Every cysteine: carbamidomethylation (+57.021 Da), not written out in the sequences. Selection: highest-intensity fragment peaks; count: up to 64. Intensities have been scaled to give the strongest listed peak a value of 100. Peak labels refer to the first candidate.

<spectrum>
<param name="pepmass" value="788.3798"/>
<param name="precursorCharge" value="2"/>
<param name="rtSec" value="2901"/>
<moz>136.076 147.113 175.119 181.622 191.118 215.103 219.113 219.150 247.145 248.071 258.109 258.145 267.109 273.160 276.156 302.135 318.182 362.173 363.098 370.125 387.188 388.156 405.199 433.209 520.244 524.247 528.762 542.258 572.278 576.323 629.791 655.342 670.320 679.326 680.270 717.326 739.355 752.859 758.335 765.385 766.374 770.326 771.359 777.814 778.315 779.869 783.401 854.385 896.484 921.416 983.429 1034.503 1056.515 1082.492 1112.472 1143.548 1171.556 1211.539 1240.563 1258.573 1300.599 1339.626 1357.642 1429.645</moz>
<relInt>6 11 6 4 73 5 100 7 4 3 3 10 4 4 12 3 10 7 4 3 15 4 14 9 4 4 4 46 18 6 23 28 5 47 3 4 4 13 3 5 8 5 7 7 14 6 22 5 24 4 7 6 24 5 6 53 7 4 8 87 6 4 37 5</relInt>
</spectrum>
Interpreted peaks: y1 (147.113), a2 (191.118), internal VD (215.103), b2 (219.113), internal FV-CO (219.150), internal FV (247.145), internal SC (248.071), y2-H2O (258.145), internal HE (267.109), y2 (276.156), internal VDS (302.135), b3 (318.182), internal FVD (362.173), internal DSC (363.098), y3-H2O (387.188), y3 (405.199), b4 (433.209), b5 (520.244), y4-H2O (524.247), y8++ (528.762), y4 (542.258), y9++ (572.278), y10++ (629.791), y5 (655.342), y11-H2O++ (670.320), y11++ (679.326), b6 (680.270), y12++ (752.859), y6-H2O (765.385), y6-NH3 (766.374), prec-NH3++ (779.869), y6 (783.401), y7 (896.484), b8 (921.416), b9 (1034.503), y8 (1056.515), y9 (1143.548), b10 (1171.556), y10-H2O (1240.563), y10 (1258.573), b11 (1300.599), y11-H2O (1339.626), y11 (1357.642), b12 (1429.645)
Best match: AFVDSCLQLHEEK
Match confidence: 99%
Modifications: only the fixed ones; Formula: C68H106N18O23S; Precursor mass error: +3.3 ppm; Share of listed intensity explained: 88%; Backbone bonds with an ion: 12 of 12; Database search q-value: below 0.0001; Observed mass: 1574.745 Da

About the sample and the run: The material is from Cricetulus griseus. The proteins were cleaved with trypsin. The instrument in this experiment was Orbitrap Eclipse; ions were fragmented by HCD.